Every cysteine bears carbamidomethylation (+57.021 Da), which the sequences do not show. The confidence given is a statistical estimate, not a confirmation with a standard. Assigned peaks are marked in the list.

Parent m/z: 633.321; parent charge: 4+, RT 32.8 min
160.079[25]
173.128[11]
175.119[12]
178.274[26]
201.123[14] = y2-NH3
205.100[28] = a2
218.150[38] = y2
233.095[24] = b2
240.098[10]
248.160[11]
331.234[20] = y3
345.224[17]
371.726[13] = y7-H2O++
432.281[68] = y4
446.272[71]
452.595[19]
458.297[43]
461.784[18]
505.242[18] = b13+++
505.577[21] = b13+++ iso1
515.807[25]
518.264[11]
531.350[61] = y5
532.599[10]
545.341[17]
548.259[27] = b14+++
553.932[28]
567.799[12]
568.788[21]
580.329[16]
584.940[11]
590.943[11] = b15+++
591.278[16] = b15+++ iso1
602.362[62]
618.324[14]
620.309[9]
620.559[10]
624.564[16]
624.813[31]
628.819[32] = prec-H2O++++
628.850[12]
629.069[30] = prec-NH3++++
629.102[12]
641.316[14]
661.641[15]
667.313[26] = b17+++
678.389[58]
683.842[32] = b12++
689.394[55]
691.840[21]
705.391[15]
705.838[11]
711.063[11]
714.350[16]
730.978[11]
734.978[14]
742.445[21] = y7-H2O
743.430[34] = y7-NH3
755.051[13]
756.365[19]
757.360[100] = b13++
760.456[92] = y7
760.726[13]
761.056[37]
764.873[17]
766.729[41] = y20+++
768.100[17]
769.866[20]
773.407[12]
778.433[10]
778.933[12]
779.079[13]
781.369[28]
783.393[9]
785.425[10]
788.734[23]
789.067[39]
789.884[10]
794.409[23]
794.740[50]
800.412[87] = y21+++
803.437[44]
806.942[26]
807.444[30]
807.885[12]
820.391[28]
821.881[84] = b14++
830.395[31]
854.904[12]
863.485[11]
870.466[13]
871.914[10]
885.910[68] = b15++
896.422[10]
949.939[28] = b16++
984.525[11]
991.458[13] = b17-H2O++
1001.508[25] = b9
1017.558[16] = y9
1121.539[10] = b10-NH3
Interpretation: MTDVDRVAIHEVM[Oxidation]EQQTVTIAK 0.99
Modified residues: oxidation on M13 | Elemental formula: C106H180N30O37S2 | Monoisotopic mass: 2529.2567 Da | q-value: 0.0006 | Source protein: DNA replication licensing factor MCM3 (MCM3, P24279) | Observed mass: 2529.255 Da | Order taken from the database: D3-I9, H10-V12, A21-K22

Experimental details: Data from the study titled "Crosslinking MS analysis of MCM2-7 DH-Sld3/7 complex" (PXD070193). The sample originates from Saccharomyces cerevisiae. Sample conditions: run type: fraction series; material: purified MCM2-7 double hexamer-Sld3/Sld7 protein complex; treatment: BS3 crosslinking; dose: 5 mM BS3; extract: tryptic peptides, size exclusion enriched crosslinked peptides; fraction: SEC fraction 7. The peptides result from digestion with trypsin. The mass spectrometer was Orbitrap Fusion Lumos.